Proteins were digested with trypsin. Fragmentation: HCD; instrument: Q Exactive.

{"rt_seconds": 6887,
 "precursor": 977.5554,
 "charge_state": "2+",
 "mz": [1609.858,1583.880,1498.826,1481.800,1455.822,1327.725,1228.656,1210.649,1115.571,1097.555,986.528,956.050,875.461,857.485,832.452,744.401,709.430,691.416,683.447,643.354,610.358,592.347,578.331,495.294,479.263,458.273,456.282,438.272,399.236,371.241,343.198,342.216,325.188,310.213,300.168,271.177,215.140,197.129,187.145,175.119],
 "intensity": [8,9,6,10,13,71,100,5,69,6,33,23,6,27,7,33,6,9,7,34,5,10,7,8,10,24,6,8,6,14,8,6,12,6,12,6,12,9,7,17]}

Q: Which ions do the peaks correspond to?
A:
y1: 175.119
a2: 187.145
b2-H2O: 197.129
b2: 215.140
internal K[Carbamyl]V: 271.177
internal GAK[Carbamyl]: 300.168
b3-H2O: 310.213
internal AK[Carbamyl]V: 342.216
internal TIGA: 343.198
y3: 371.241
internal GAK[Carbamyl]V: 399.236
b5-H2O: 438.272
b5: 456.282
y4: 458.273
b6-NH3: 610.358
y6: 643.354
b7-NH3: 709.430
y7: 744.401
b16-NH3 2+: 832.452
y8: 857.485
y9: 986.528
y10-H2O: 1097.555
y10: 1115.571
y11-H2O: 1210.649
y11: 1228.656
y12: 1327.725
y13-NH3: 1481.800
y13: 1498.826
b15: 1583.880
y15-NH3: 1609.858

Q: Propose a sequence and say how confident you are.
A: LTIGAK[Carbamyl]VIEELTGQSPVR (90%)

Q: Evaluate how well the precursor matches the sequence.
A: By calculation the m/z is 977.5520, which means an error of +3.5 ppm.